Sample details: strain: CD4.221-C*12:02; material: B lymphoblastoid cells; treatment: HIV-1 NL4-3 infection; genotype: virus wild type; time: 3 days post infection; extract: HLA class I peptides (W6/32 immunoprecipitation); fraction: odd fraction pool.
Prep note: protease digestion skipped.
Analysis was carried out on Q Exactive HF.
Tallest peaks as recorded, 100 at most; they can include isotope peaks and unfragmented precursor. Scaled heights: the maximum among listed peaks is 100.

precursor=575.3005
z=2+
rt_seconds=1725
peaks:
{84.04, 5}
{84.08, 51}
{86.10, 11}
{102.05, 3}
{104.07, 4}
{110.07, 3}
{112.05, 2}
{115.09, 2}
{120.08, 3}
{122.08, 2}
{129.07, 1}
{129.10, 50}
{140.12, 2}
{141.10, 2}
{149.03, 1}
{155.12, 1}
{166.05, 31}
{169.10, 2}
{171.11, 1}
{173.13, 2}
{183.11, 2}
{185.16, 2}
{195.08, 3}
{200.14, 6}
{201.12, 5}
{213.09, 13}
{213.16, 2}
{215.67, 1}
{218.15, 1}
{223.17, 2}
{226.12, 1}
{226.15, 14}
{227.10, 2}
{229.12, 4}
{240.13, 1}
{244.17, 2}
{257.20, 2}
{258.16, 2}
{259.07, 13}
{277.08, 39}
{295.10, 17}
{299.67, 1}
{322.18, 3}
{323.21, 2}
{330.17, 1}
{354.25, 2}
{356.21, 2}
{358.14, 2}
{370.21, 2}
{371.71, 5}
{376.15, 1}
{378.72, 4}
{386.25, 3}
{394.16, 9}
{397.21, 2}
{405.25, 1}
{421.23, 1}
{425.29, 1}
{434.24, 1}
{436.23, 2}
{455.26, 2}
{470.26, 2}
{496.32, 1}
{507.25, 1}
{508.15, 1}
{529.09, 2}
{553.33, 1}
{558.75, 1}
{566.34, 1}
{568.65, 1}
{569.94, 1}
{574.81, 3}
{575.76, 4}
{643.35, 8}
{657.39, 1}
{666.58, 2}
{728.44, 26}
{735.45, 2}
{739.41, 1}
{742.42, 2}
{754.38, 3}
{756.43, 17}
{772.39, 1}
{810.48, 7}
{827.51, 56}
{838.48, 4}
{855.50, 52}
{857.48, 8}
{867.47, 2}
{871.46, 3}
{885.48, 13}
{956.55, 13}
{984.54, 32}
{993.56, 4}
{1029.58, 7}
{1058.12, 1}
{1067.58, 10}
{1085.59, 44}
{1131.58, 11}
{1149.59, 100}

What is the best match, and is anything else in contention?
RTKEQIVEM(ox) [0.99]

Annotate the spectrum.
m/z 84.04: imm. E-18
m/z 84.08: imm. K-17
m/z 86.10: imm. L/I
m/z 102.05: imm. E
m/z 166.05: y1
m/z 258.16: b2
m/z 277.08: y2-18
m/z 295.10: y2
m/z 322.18: b5(2+)
m/z 330.17: y3-64
m/z 370.21: b6-17(2+)
m/z 376.15: y3-18
m/z 378.72: b6(2+)
m/z 386.25: b3
m/z 394.16: y3
m/z 507.25: y4
m/z 643.35: b5
m/z 728.44: a6
m/z 739.41: b6-17
m/z 756.43: b6
m/z 827.51: a7
m/z 838.48: b7-17
m/z 855.50: b7
m/z 956.55: a8
m/z 984.54: b8
m/z 1149.59: p

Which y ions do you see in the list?
y1, y2, y3 and y4.

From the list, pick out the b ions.
b2, b3, b5, b6, b7 and b8.

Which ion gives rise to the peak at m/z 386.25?
What appears at m/z 386.25 is b3, namely the first 3 residues (RTK), charge 1+.